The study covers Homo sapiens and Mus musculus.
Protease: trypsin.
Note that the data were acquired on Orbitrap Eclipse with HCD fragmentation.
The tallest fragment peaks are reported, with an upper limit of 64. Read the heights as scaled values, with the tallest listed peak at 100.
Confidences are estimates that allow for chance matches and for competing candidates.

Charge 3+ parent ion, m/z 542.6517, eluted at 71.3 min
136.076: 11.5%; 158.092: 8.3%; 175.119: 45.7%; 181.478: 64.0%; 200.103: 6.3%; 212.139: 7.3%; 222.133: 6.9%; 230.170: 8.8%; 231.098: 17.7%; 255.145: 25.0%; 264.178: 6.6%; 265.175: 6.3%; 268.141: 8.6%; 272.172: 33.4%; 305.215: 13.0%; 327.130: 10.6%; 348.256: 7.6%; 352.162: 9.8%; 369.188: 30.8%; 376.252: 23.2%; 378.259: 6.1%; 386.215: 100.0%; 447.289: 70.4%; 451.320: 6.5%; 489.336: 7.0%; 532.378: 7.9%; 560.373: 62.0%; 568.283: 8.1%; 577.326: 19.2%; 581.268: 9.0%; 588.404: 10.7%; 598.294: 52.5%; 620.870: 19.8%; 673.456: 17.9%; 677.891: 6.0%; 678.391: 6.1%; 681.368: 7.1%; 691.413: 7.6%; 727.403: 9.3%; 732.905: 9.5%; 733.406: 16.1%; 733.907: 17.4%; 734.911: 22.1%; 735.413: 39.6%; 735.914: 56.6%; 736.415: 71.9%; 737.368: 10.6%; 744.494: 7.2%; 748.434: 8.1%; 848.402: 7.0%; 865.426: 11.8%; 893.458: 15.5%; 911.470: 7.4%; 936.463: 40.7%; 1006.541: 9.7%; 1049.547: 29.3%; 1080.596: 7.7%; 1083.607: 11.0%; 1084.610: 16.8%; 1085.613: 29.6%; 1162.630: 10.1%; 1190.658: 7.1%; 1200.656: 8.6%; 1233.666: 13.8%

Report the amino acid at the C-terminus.
It is arginine (R).

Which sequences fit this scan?
[+304.2071]-AAIIAQRPDNPR (confident)

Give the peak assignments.
158.092 y1-NH3, 175.119 y1, 200.103 int(AQ), 255.145 y2-NH3, 272.172 y2, 305.215 cleaved tag, 327.130 int(PDN), 348.256 a1, 369.188 y3-NH3, 376.252 b1, 386.215 y3, 447.289 b2, 532.378 a3, 560.373 b3, 581.268 y5-NH3, 598.294 y5, 620.870 b9++, 673.456 b4, 677.891 b10++, 678.391 b10++ isotope, 737.368 y6-NH3, 744.494 b5, 865.426 y7-NH3, 936.463 y8-NH3, 1049.547 y9-NH3, 1162.630 y10-NH3, 1233.666 y11-NH3

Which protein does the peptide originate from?
Drebrin (DBN1, Q16643, Homo sapiens), residues 280 to 291; the same sequence is also encoded elsewhere (other genes: 1).

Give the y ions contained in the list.
y1, y2, y3 and y5.

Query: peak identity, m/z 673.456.
Peak at m/z 673.456, assigned b4: the first 4 residues (AAII), charge 1+.